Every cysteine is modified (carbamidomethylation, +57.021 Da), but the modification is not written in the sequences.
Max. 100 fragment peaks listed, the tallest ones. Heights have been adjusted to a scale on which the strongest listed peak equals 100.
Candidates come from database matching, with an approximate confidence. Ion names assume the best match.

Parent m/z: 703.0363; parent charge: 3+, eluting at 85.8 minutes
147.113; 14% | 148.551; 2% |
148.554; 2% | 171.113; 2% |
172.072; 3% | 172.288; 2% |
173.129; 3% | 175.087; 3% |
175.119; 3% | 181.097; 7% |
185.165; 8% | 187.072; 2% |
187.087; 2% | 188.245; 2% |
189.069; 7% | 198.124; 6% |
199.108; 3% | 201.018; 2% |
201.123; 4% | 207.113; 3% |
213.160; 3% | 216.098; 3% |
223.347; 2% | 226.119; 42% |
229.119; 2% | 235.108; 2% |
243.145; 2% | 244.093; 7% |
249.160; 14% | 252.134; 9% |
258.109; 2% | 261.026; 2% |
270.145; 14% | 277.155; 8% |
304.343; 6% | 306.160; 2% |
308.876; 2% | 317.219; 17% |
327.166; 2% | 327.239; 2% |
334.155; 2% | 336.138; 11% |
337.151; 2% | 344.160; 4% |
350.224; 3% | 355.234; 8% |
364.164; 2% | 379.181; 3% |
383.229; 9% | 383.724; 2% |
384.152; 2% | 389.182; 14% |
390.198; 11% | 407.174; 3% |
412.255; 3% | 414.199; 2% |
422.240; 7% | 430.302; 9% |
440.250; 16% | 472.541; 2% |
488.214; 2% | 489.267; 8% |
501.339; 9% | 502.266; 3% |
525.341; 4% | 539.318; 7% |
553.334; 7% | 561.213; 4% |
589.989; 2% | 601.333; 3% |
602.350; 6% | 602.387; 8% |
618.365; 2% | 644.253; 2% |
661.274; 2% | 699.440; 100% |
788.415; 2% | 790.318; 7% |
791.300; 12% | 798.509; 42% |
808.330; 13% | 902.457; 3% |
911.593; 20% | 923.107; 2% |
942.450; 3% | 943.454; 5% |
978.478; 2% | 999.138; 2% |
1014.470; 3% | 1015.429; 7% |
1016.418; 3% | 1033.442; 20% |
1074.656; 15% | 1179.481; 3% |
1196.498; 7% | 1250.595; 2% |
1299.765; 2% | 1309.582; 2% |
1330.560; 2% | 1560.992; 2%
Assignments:
y1	147.113
internal IG	171.113
internal GN	172.072
internal PT-18	181.097
internal IV-28	185.165
b2	189.069
internal PQ-28	198.124
internal PT	199.108
internal IV	213.160
internal NT	216.098
internal PQ	226.119
internal YI-28	249.160
internal PTA-18	252.134
internal PTA	270.145
internal YI	277.155
y3	317.219
b3	336.138
y7^2	350.224
internal AIGI	355.234
a4	379.181
internal PTAI	383.229
internal PQY	389.182
b4	407.174
y4	430.302
internal PTAIG	440.250
y5	501.339
internal PQYI	502.266
internal PTAIGI	553.334
b6-17	561.213
internal PQYIV	601.333
y6	602.387
b7-18	661.274
y7	699.440
b8-18	790.318
b8-17	791.300
y8	798.509
b8	808.330
y9	911.593
b10-18	1015.429
b10-17	1016.418
b10	1033.442
y10	1074.656
b11-17	1179.481
b11	1196.498
y12	1299.765
b12	1309.582
Rank 1: MGFAGNTEPQYIVPTAIGIK
Confidence: 0.99
Molecular formula: C96H151N23O28S; Monoisotopic mass: 2106.0820 Da; Explained intensity: 76%; Cleavages seen: 13 of 19; Precursor neutral mass: 2106.087 Da; Order taken from the database: M1-G2, G5-E8, P9-Q10, G18-I19

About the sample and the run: The digest was prepared with trypsin. The instrument in this experiment was Q Exactive.